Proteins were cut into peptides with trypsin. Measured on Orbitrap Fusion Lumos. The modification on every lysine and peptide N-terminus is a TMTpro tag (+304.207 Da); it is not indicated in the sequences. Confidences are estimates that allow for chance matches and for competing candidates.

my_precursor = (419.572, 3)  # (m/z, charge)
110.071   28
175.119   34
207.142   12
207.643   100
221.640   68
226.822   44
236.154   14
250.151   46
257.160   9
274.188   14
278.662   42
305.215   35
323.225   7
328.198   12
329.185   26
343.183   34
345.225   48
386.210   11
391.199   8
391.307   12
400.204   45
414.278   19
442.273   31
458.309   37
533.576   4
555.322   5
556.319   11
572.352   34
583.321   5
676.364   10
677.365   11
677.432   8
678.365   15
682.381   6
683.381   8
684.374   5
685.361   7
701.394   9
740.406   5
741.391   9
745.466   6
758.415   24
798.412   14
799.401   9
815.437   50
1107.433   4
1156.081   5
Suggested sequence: HGGENLAVR
Certainty: high, 99%
Other possibilities: none close
Modifications: only the fixed ones; Elemental formula: C47[13C]7H90N16[15N]2O16; Theoretical neutral mass: 1255.6958 Da; Share of listed intensity explained: 70%; Bond coverage: 8 of 8; Residues whose order the peaks leave open: none
Peak identities: b1^2 (221.640), y8 (815.437), y3 (345.225), b2^2 (250.151), b5^2 (400.204), b3^2 (278.662), y4 (458.309), tag ion (305.215), y5 (572.352), y1 (175.119), b4^2 (343.183), b1 (442.273), Imm-H (110.071), y7 (758.415), a1 (414.278), y2 (274.188), y8-17 (798.412), y3-17 (328.198), b3 (556.319), y2-17 (257.160), b5 (799.401), y7-17 (741.391), y6 (701.394), y6-18 (683.381), b5-18^2 (391.199), b4 (685.361), y6-17 (684.374), y7-18 (740.406), y5-17 (555.322)